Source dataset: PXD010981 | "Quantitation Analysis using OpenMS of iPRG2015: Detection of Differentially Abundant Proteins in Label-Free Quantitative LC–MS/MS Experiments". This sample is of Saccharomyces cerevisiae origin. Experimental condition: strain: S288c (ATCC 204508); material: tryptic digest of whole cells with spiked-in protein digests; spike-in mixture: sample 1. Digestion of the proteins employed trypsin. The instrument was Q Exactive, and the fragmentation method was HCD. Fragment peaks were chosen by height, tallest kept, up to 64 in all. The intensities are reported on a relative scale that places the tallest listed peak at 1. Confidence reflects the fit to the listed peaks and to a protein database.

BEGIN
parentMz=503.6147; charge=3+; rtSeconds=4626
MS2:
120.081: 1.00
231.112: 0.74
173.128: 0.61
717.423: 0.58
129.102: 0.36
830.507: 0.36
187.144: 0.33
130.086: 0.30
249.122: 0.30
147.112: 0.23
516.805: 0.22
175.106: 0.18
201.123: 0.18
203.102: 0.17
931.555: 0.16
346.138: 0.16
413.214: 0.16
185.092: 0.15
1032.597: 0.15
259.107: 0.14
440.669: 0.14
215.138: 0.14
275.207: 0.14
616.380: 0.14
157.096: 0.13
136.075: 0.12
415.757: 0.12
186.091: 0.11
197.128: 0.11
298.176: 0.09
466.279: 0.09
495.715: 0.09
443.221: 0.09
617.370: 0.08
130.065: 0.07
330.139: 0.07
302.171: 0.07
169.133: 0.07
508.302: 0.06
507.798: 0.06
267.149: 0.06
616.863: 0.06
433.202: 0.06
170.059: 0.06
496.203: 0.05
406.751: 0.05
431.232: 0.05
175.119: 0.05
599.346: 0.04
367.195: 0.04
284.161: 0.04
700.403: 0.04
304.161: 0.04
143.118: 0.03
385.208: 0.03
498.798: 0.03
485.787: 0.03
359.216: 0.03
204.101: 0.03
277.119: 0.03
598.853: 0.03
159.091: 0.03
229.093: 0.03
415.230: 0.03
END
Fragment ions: 147.112 y1, 275.207 y2, 616.380 y5, 717.423 y6, 359.216 y6 2+, 830.507 y7, 415.757 y7 2+, 931.555 y8, 466.279 y8 2+, 1032.597 y9, 516.805 y9 2+, 616.863 y11 2+, 277.119 b2, 129.102 y1-H2O, 130.086 y1-NH3, 599.346 y5-NH3, 700.403 y6-NH3, 406.751 y7-H2O 2+, 507.798 y9-H2O 2+, 259.107 b2-H2O, 346.138 b3-H2O, 249.122 a2, 173.128 int SL-CO, 175.106 int TT-CO, 185.092 int TT-H2O, 187.144 int LT-CO, 197.128 int LT-H2O, 201.123 int SL, 203.102 int TT, 215.138 int LT, 229.093 int NN, 284.161 int SLT-H2O, 302.171 int SLT, 330.139 int TNN, 443.221 int LTNN, 120.081 Imm-F, 508.302 y9-H2O 2+ M+1, 617.370 y11 2+ M+1
Putative peptide: EFSLTTLTNNIKK (99%)
Explained intensity: 75%; Bond coverage: 8 of 12; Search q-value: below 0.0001; Source protein: Proteasome-interacting protein CIC1 (CIC1, P38779); Protein's organism: Saccharomyces cerevisiae; Observed mass: 1507.822 Da; Residues the ladder does not order: E1-F2, S3-L4, N9-I11